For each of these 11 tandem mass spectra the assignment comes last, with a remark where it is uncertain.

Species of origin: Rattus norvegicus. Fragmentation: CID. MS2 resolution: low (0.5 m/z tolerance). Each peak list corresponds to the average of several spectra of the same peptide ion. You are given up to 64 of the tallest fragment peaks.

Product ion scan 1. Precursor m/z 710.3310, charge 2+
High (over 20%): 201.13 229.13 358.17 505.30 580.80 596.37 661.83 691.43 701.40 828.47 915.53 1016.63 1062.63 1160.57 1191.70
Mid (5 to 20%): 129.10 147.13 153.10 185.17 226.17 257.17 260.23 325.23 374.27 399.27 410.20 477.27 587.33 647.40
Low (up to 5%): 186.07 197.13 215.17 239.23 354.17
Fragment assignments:
* 147.13 = y1+ +K
* 260.23 = y2+ +I
* 374.27 = y3+ +N
* 691.43 = y5+ +WM
* 828.47 = y6+ +H
* 915.53 = y7+ +S
* 1062.63 = y8+ +F
* 1191.70 = y9+ +E
* 596.37 = y9++
* 661.83 = y10++ +M
* 229.13 = b2+ +PM
* 358.17 = b3+ +E
* 1160.57 = b9+
* 580.80 = b9++
* 129.10 = y1-H2O+
* 587.33 = y9-H2O++
* 201.13 = a2+
* 477.27 = a4+
* 505.30 = y4+ or b4+
* 701.40 = parent-H2O++
Proposed sequence: PMEFSHWMNIK
Reliability: 0.99
Runners-up: none
Modified residues: none; Order taken from the database: W7-M8

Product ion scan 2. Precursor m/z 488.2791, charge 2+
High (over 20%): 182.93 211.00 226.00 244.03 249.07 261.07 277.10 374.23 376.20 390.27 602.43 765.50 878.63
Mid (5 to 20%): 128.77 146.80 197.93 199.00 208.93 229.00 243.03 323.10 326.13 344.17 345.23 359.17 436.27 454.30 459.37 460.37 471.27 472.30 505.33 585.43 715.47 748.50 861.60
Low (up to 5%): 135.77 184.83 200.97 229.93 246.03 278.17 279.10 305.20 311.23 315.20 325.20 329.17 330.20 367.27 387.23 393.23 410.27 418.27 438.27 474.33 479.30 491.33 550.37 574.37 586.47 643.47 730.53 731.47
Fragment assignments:
* 261.07 = y2+ +NK
* 376.20 = y3+ +D
* 602.43 = y5+ +IL
* 765.50 = y6+ +Y
* 878.63 = y7+ +L
* 211.00 = b2+ +PL
* 374.23 = b3+ +Y
* 715.47 = b6+ +ILD
* 243.03 = y2-H2O+
* 359.17 = y3-NH3+
* 471.27 = y4-H2O+
* 472.30 = y4-NH3+
* 585.43 = y5-NH3+
* 748.50 = y6-NH3+
* 182.93 = a2+
* 459.37 = a4+
Proposed sequence: PLYILDNK
Reliability: 0.99
Runners-up: none
Modified residues: none; Species: Rattus norvegicus; Order taken from the database: N7-K8

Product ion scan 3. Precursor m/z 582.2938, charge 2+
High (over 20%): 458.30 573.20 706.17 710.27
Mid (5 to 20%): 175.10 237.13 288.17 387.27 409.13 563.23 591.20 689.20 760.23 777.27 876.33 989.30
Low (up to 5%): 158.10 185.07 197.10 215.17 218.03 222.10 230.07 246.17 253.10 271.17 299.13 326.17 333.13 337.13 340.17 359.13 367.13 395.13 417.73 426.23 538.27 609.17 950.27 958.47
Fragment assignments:
* 175.10 = y1+ +R
* 288.17 = y2+ +L
* 387.27 = y3+ +V
* 458.30 = y4+ +A
* 710.27 = y6+ +HD
* 340.17 = b3+ +E[Glu->pyro-Glu]ID
* 591.20 = b5+ +NH
* 706.17 = b6+ +D
* 777.27 = b7+ +A
* 876.33 = b8+ +V
* 989.30 = b9+ +L
* 158.10 = y1-NH3+
* 271.17 = y2-NH3+
* 689.20 = b6-NH3+
* 760.23 = b7-NH3+
* 197.10 = a2+
* 563.23 = a5+
Proposed sequence: E[Glu->pyro-Glu]IDNHDAVLR
Reliability: 0.99
Runners-up: none
Modified residues: cyclisation to pyroglutamate on E1; Species: Rattus norvegicus; Order taken from the database: E1-D3

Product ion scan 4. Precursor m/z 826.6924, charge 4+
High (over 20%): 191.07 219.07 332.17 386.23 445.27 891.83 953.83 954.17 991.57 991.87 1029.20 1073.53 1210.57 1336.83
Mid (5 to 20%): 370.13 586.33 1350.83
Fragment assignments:
* 386.23 = y3+ +PNR
* 1073.53 = y10+
* 1210.57 = y11+ +H
* 954.17 = y27+++
* 991.57 = y28+++ +L
* 1029.20 = y29+++ +I
* 219.07 = b2+ +SM
* 332.17 = b3+ +I
* 445.27 = b4+ +L
* 191.07 = a2+
* 891.83 = y25+++ or b17++
Proposed sequence: SMILSVLDTSLQRPAGLIVVHATSNGQEPNR
Reliability: 0.90
Runners-up: none
Modified residues: none; Species: Rattus norvegicus; Order taken from the database: S1-M2, S5-V20, A22-E28, P29-R31

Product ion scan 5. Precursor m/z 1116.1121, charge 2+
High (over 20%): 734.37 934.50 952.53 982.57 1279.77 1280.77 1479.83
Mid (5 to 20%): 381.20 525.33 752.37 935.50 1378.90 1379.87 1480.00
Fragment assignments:
* 525.33 = y5+
* 982.57 = y10+
* 1279.77 = y13+ +PSI
* 1378.90 = y14+ +V
* 1479.83 = y15+ +T
* 752.37 = b7+
* 952.53 = b9+ +TV
* 734.37 = b7-H2O+
* 934.50 = b9-H2O+
* 1280.77 = y13+ 13C
* 1379.87 = y14+ 13C
Proposed sequence: Q[Gln->pyro-Glu]ITEPSITVPSIGLSAEPLAPK
Reliability: 0.60
Runners-up: none

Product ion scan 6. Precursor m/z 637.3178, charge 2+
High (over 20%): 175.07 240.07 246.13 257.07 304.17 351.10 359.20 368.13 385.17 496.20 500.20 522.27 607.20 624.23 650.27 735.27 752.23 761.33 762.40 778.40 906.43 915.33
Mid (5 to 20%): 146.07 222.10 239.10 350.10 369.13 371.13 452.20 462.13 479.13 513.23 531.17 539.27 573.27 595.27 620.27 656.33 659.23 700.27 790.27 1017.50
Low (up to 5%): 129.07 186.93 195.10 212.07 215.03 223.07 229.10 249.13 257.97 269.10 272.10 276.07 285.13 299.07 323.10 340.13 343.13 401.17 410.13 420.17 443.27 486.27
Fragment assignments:
* 175.07 = y1+ +R
* 246.13 = y2+ +A
* 359.20 = y3+ +L
* 522.27 = y4+ +Y
* 650.27 = y5+ +Q
* 778.40 = y6+ +Q
* 906.43 = y7+ +Q
* 240.07 = b2+ +Q[Gln->pyro-Glu]Q
* 368.13 = b3+ +Q
* 496.20 = b4+ +Q
* 624.23 = b5+ +Q
* 752.23 = b6+ +Q
* 915.33 = b7+ +Y
* 229.10 = y2-NH3+
* 761.33 = y6-NH3+
* 1017.50 = y8-NH3+
* 222.10 = b2-H2O+
* 350.10 = b3-H2O+
* 351.10 = b3-NH3+
* 479.13 = b4-NH3+
* 607.20 = b5-NH3+
* 735.27 = b6-NH3+
* 212.07 = a2+
* 340.13 = a3+
* 369.13 = b3+ 13C
* 762.40 = y6-NH3+ 13C
Proposed sequence: Q[Gln->pyro-Glu]QQQQQYLAR
Reliability: 0.99
Runners-up: none
Modified residues: cyclisation to pyroglutamate on Q1; Species: Rattus norvegicus; Order taken from the database: Q1-Q2

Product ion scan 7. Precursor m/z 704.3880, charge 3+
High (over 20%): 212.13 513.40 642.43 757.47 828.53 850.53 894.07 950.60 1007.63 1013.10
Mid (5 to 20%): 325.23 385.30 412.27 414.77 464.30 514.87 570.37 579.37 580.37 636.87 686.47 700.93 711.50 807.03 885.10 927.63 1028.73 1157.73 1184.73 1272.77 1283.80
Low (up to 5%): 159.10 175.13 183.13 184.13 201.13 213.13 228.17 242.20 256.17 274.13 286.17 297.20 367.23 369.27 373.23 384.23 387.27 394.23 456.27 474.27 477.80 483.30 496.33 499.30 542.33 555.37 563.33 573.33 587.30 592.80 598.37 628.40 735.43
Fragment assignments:
* 175.13 = y1+ +R
* 385.30 = y3+ +PL
* 513.40 = y4+ +K
* 642.43 = y5+ +E
* 828.53 = y6+ +W
* 414.77 = y6++
* 927.63 = y7+ +V
* 464.30 = y7++
* 1028.73 = y8+ +T
* 514.87 = y8++
* 1157.73 = y9+ +E
* 579.37 = y9++
* 1272.77 = y10+ +D
* 636.87 = y10++
* 700.93 = y11++ +K
* 757.47 = y12++ +L
* 807.03 = y13++ +V
* 850.53 = y14++ +S
* 894.07 = y15++ +S
* 950.60 = y16++ +L
* 1007.63 = y17++ +N
* 212.13 = b2+ +PN
* 325.23 = b3+ +L
* 412.27 = b4+ +S
* 499.30 = b5+ +S
* 598.37 = b6+ +V
* 711.50 = b7+ +L
* 477.80 = b9++ +KD
* 542.33 = b10++ +E
* 1184.73 = b11+ +T
* 592.80 = b11++
* 1283.80 = b12+ +V
* 735.43 = b13++ +W
* 885.10 = y15-H2O++
* 394.23 = b4-H2O+
* 580.37 = b6-H2O+
* 184.13 = a2+
* 297.20 = a3+
* 159.10 = W immonium
Proposed sequence: PNLSSVLKDETVWEKPLR
Reliability: 0.99
Runners-up: none
Modified residues: none; Order taken from the database: P16-L17

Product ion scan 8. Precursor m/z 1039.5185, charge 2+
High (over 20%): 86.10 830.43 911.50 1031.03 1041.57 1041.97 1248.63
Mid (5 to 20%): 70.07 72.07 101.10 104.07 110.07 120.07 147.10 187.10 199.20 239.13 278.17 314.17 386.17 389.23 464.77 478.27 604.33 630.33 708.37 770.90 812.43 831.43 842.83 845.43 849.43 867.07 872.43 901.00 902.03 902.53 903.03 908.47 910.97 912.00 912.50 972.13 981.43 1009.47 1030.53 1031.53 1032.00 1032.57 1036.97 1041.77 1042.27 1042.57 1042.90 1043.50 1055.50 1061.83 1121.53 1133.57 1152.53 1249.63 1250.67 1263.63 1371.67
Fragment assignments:
* 147.10 = y1+ +K
* 278.17 = y2+ +M
* 708.37 = y6+
* 1248.63 = y11+
* 239.13 = b2+ +HT
* 386.17 = b3+ +F
* 630.33 = b5+ +ML
* 830.43 = b7+ +SL
* 1041.57 = b9+ +PN
* 901.00 = b16++
* 389.23 = y3-H2O+
* 604.33 = y5-NH3+
* 1133.57 = y10-H2O+
* 812.43 = b7-H2O+
* 1030.53 = parent-H2O++
* 70.07 = P immonium
* 86.10 = L/I immonium
* 104.07 = M immonium
* 120.07 = F immonium
* 831.43 = b7+ 13C
* 1249.63 = y11+ 13C
Proposed sequence: HTFMLSLPNITDSTIEMK
Reliability: 0.90
Runners-up: none
Modified residues: none; Order taken from the database: H1-T2, M4-L5, S6-L7, P8-N9, I10-D12, S13-E16

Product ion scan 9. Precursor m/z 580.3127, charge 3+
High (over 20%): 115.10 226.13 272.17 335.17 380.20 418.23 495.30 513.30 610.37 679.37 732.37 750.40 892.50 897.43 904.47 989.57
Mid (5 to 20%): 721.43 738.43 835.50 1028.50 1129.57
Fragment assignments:
* 272.17 = y2+ +PR
* 513.30 = y5+ +AGL
* 610.37 = y6+ +P
* 738.43 = y7+ +Q
* 835.50 = y8+ +P
* 418.23 = y8++
* 892.50 = y9+ +G
* 989.57 = y10+ +P
* 226.13 = b2+ +PQ
* 380.20 = b4+ +PG
* 679.37 = b7+ +PTT
* 750.40 = b8+ +A
* 904.47 = b10+ +PG
* 1129.57 = b12+ +PQ
* 721.43 = y7-NH3+
* 732.37 = b8-H2O+
* 495.30 = y10++ or y5-H2O+
Proposed sequence: PQPGPTTAPGPQPAGLPR
Reliability: 0.99
Runners-up: none
Modified residues: none; Species: Rattus norvegicus; Order taken from the database: P1-Q2, P3-G4, P5-T7, A14-L16, P17-R18

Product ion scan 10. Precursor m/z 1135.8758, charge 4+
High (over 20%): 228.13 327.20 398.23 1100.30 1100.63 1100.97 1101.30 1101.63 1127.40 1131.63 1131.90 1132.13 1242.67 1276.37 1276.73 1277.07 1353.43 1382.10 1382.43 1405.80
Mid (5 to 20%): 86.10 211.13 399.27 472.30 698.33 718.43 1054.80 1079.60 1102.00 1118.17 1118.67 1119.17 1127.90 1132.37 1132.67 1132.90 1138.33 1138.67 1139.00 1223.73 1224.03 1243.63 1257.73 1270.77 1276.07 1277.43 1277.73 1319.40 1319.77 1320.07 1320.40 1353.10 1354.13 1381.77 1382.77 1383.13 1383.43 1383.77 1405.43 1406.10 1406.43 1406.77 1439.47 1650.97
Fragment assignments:
* 472.30 = y4+
* 718.43 = y6+ +FV
* 1118.17 = y20++
* 1100.63 = y30+++
* 1138.33 = y31+++ +I
* 1276.37 = y35+++
* 1319.40 = y36+++ +E
* 1382.10 = y38+++ +ST
* 228.13 = b2+ +LN
* 327.20 = b3+ +V
* 398.23 = b4+ +A
* 1242.67 = b12+
* 211.13 = b2-NH3+
* 698.33 = b7-NH3+
* 1406.43 = b27-H2O++
* 1131.63 = parent-H2O++++
* 86.10 = L/I immonium
* 1243.63 = b12+ 13C
Proposed sequence: LNVASTEGTQQIPLNDHFLAGVPEAILKPEQVLISVFVPLSR
Reliability: 0.90
Runners-up: none
Modified residues: none; Species: Rattus norvegicus; Order taken from the database: L1-N2, S5-T6, G8-Q11, P13-V22, P23-V36, F37-V38, P39-R42

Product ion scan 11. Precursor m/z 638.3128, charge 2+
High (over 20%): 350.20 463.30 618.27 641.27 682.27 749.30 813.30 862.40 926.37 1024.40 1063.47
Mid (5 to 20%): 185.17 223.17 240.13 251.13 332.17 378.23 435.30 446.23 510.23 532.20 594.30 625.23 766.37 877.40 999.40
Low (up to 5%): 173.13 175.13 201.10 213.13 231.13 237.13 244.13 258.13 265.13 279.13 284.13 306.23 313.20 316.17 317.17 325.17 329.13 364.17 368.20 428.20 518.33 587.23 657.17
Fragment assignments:
* 175.13 = y1+ +R
* 510.23 = y4+ +STM[Oxidation]
* 625.23 = y5+ +D
* 682.27 = y6+ +G
* 813.30 = y7+ +M
* 926.37 = y8+ +L
* 1063.47 = y9+ +H
* 532.20 = y9++
* 213.13 = b2+ +LV
* 350.20 = b3+ +H
* 463.30 = b4+ +L
* 594.30 = b5+ +M
* 766.37 = b7+ +GD
* 332.17 = b3-H2O+
* 446.23 = b4-NH3+
* 185.17 = a2+
* 435.30 = a4+
Proposed sequence: LVHLMGDSTM[Oxidation]R
Reliability: 0.99
Runners-up: none
Modified residues: oxidation on M10; Species: Rattus norvegicus; Order taken from the database: L1-V2, S8-M10